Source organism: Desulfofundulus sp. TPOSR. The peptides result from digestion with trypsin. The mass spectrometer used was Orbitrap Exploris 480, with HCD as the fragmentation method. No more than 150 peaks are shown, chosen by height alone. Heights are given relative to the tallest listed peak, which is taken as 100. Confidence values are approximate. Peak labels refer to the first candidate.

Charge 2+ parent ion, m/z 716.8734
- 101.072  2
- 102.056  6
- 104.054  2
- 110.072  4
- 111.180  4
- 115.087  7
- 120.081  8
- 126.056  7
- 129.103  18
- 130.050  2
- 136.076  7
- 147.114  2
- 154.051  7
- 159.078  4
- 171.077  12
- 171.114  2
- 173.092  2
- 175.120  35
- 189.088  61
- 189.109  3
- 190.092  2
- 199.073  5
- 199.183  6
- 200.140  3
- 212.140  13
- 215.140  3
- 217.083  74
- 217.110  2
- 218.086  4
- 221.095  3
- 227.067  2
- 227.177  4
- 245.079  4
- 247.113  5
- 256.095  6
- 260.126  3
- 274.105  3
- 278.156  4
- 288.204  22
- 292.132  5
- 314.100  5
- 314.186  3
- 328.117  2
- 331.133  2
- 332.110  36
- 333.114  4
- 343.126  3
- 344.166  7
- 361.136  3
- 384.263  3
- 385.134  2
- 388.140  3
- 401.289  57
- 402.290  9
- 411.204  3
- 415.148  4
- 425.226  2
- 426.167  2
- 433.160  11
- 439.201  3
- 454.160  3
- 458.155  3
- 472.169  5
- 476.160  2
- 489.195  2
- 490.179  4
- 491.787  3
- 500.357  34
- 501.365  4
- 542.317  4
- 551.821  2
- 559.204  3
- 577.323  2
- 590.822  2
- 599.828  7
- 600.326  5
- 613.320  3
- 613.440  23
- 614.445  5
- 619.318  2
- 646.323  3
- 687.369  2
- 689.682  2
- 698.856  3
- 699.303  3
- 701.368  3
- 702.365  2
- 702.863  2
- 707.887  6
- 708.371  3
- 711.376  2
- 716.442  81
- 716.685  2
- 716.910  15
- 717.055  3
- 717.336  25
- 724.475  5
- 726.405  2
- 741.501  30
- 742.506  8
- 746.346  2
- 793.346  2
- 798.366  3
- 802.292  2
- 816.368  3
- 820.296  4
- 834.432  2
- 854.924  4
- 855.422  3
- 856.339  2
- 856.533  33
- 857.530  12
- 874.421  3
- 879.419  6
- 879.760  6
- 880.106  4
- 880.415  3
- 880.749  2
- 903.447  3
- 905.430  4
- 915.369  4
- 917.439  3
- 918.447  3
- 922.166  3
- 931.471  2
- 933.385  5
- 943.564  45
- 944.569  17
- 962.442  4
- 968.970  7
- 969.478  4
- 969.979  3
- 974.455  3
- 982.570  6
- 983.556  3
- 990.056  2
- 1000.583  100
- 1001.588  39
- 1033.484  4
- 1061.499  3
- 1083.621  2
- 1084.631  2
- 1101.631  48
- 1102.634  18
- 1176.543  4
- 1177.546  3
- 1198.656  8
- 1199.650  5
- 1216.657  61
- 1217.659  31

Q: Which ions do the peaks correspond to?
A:
ion	m/z
Imm-Q	101.072
Imm-E	102.056
internal-TG	159.078
y1	175.120
a2	189.088
a2 M+1	190.092
b2-H2O	199.073
internal-LI-CO	199.183
b2	217.083
b2 M+1	218.086
internal-ED-H2O	227.067
internal-LI	227.177
internal-ED	245.079
internal-DTG-H2O	256.095
internal-DTG	274.105
y2	288.204
b3-H2O	314.100
b3	332.110
b3 M+1	333.114
internal-DTGS	361.136
y3-NH3	384.263
y3	401.289
y3 M+1	402.290
b4-H2O	415.148
b4	433.160
b5-H2O	472.169
b5	490.179
y9-H2O++	491.787
y4	500.357
y4 M+1	501.365
y10-H2O++	542.317
b6-H2O	559.204
y11-H2O++	599.828
y11-H2O++ M+1	600.326
y5	613.440
y5 M+1	614.445
y6-NH3	724.475
y6	741.501
y6 M+1	742.506
b8-H2O	802.292
b8	820.296
y7	856.533
y7 M+1	857.530
b9-H2O	915.369
b9	933.385
y8	943.564
y8 M+1	944.569
y9-H2O	982.570
y9-NH3	983.556
y9	1000.583
y9 M+1	1001.588
y10-H2O	1083.621
y10-H2O M+1	1084.631
y10	1101.631
y10 M+1	1102.634
y11-H2O	1198.656
y11-H2O M+1	1199.650
y11	1216.657
y11 M+1	1217.659

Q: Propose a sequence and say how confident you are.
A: SEDTGSDQLVLIR [almost certain]